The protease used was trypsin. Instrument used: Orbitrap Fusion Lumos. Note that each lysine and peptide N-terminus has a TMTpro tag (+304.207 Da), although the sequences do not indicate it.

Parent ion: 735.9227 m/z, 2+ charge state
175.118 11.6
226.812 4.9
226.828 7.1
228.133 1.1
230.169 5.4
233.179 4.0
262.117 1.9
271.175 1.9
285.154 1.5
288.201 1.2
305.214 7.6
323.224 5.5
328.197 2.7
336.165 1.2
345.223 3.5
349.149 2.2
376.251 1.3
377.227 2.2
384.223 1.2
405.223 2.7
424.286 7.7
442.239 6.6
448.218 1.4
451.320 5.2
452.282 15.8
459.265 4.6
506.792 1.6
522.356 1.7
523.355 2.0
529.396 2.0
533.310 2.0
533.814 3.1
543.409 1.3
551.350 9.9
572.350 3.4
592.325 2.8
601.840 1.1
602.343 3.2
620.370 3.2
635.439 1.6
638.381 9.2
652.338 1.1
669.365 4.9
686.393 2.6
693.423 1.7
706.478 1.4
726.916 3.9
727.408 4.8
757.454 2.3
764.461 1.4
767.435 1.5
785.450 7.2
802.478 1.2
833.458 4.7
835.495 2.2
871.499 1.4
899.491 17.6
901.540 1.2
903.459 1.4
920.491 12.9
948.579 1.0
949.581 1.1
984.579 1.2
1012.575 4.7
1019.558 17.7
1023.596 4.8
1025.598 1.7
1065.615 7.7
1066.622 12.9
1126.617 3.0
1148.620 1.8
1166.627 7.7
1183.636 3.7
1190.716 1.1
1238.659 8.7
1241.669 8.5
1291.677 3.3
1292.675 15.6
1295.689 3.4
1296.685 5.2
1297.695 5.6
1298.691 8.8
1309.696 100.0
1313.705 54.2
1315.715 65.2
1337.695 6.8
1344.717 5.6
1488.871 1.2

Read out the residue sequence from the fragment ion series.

At charge 2+, a precursor m/z of 735.9227 gives a neutral mass of 1469.831 Da.

The y ladder begins at 19.018 (water plus a proton) and is read from the C-terminus:
y1 175.118: +156.100 = R
y2 288.201: +113.083 = L/I
y3 345.223: +57.022 = G
y4 459.265: +114.042 = N
y5 572.350: +113.085 = L/I
y6 686.393: +114.043 = N
y7 833.458: +147.065 = F
y8 920.491: +87.033 = S
y9 1019.558: +99.067 = V
Last y ion to MH+: 451.28 = F with the terminal +304.21

b series, N-terminal residue first, counted from a proton (1.007):
b1 452.282: +451.275 = F with the terminal +304.21
b2 551.350: +99.068 = V
b3 638.381: +87.031 = S
b4 785.450: +147.069 = F
b5 899.491: +114.041 = N
b6 1012.575: +113.084 = L/I
b7 1126.617: +114.042 = N
b8 1183.636: +57.019 = G
From the final b ion to the whole peptide (MH+ minus water): 269.19 = maybe L/I + R; order not shown

Spectrum assigned to FVSFNINGLR (calc. 1469.832 Da). The ladders do not distinguish L from I.

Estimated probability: 99%
Annotation: 175.12 y1 +R, 288.20 y2 +L, 345.22 y3 +G, 459.27 y4 +N, 572.35 y5 +I, 686.39 y6 +N, 833.46 y7 +F, 920.49 y8 +S, 1019.56 y9 +V, 452.28 b1 +F, 551.35 b2 +V, 638.38 b3 +S, 785.45 b4 +F, 899.49 b5 +N, 1012.58 b6 +I, 1126.62 b7 +N, 1183.64 b8 +G, 271.18 y2-NH3, 328.20 y3-NH3, 442.24 y4-NH3, 669.37 y6-NH3, 903.46 y8-NH3, 620.37 b3-H2O, 767.44 b4-H2O, 424.29 a1, 523.36 a2, 757.45 a4, 871.50 a5, 984.58 a6, 726.92 parent-H2O++, 727.41 parent-NH3++, 285.15 internal-ING, 349.15 internal-SFN, 448.22 internal-VSFN, 305.21 cleaved tag
Looks chimeric with: AGFLAAIAK (2+), giving 451.32 y1, 522.36 y2, 635.44 y3, 693.42 b4, 706.48 y4, 764.46 b5, 835.50 b6, 948.58 b7